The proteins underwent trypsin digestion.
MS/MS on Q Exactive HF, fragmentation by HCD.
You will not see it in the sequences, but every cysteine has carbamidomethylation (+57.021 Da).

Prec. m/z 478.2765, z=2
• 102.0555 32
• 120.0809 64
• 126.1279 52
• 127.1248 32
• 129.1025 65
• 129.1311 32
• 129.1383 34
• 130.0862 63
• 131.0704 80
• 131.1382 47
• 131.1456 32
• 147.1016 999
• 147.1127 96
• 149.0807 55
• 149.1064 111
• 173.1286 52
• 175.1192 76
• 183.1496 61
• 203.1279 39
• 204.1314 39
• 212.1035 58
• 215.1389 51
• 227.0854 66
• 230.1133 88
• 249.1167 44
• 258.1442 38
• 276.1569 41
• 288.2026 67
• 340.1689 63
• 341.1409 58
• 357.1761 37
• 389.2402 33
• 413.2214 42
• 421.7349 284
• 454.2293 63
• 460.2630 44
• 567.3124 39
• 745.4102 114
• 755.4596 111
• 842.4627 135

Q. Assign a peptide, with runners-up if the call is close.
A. IPNELIEK (high)

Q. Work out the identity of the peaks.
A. 147.11 (y1 +K); 276.16 (y2 +E); 389.24 (y3 +I); 745.41 (y6 +NEL); 842.46 (y7 +P); 421.73 (y7++); 454.23 (b4); 567.31 (b5 +L); 129.10 (y1-H2O); 130.09 (y1-NH3); 258.14 (y2-H2O); 413.22 (y7-NH3++); 183.15 (a2); 357.18 (int(NEL)); 102.06 (imm E)

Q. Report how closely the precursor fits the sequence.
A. Against the calculated m/z of 478.2766, the error is -0.2 ppm.